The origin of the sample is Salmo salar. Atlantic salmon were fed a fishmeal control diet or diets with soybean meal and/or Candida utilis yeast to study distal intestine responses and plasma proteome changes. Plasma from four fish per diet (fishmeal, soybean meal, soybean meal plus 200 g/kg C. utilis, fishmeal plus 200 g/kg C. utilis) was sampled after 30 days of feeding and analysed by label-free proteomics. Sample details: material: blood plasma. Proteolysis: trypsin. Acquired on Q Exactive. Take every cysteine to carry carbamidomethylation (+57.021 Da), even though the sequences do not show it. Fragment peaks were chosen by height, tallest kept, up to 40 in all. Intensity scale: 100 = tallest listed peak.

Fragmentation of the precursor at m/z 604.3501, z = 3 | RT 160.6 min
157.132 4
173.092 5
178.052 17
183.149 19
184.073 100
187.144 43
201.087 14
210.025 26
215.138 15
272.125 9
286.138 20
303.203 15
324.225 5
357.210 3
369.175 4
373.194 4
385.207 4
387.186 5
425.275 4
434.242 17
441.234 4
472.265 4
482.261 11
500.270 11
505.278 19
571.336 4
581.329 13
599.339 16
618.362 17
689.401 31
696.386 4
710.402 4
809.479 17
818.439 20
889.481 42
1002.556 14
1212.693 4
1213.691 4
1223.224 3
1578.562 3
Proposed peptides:
1) TLGDLVPLIAEALAMGVK	0.99
PTMs: none
Elemental formula: C82H143N19O24S
Calculated monoisotopic mass: 1810.0274 Da
Cleavages seen: 13 of 17
Fragment annotation:
- 173.092: internal AE-CO
- 187.144: a2
- 201.087: internal AE
- 215.138: b2
- 272.125: internal AEA
- 286.138: internal LGD
- 303.203: y3
- 324.225: internal PLI
- 369.175: b4-H2O
- 385.207: internal GDLV
- 387.186: b4
- 434.242: y4
- 482.261: b5-H2O
- 500.270: b5
- 505.278: y5
- 581.329: b6-H2O
- 599.339: b6
- 618.362: y6
- 689.401: y7
- 696.386: b7
- 809.479: b8
- 818.439: y8
- 889.481: y9
- 1002.556: y10
- 1212.693: y12
- 1213.691: y12 iso1